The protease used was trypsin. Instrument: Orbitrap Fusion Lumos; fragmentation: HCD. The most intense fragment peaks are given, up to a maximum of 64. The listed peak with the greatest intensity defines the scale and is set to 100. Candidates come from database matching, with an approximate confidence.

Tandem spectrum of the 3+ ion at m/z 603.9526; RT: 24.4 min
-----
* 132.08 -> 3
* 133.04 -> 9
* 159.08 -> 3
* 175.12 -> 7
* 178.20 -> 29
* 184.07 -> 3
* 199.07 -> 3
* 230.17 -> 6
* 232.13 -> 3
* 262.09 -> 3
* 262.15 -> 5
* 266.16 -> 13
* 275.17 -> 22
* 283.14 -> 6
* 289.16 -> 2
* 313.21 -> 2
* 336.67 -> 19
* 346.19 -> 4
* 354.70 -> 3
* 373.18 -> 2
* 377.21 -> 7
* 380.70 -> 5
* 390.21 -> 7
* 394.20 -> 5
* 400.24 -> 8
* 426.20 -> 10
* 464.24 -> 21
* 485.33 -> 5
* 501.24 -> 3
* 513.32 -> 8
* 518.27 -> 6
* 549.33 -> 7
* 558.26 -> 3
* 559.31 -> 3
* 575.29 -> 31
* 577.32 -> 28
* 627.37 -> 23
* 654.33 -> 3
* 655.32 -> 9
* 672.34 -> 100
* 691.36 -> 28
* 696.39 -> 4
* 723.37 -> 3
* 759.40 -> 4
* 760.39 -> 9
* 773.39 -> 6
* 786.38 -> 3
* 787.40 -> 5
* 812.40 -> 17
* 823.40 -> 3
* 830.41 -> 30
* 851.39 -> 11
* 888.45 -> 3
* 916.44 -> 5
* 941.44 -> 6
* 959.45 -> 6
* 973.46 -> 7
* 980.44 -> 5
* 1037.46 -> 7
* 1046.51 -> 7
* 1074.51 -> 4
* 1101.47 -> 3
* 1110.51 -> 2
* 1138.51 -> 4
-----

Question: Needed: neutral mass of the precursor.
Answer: 1808.836 Da, which is the difference m/z − 1.00728 multiplied by 3.

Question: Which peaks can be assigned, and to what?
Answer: {"y1": 175.12, "y2": 262.15, "y3": 390.21, "y4": 518.27, "y5": 575.29, "y6": 672.34, "y6(2+)": 336.67, "y7": 773.39, "y8": 830.41, "y9": 959.45, "b1": 377.21, "b2": 464.24, "b3": 577.32, "b4": 691.36, "b5": 851.39, "b6": 980.44, "b7": 1037.46, "b8": 1138.51, "y3-17": 373.18, "y4-17": 501.24, "y5-17": 558.26, "y6-18": 654.33, "y6-17": 655.32, "y8-18": 812.40, "y9-18": 941.44, "y10-18": 1101.47, "b2-64": 400.24, "b3-64": 513.32, "b3-18": 559.31, "b4-64": 627.37, "b5-64": 787.40, "b6-64": 916.44, "b7-64": 973.46, "b8-64": 1074.51, "a3": 549.33, "a5": 823.40, "a8": 1110.51, "internal GT": 159.08, "internal PGQ": 283.14, "Imm-C(cam)": 133.04, "whole tag": 230.17}

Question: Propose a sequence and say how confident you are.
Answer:
1. (tmt)-M(ox)SINC(cam)EGTPGQQSR	high

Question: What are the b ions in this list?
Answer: b1, b2, b3, b4, b5, b6, b7 and b8.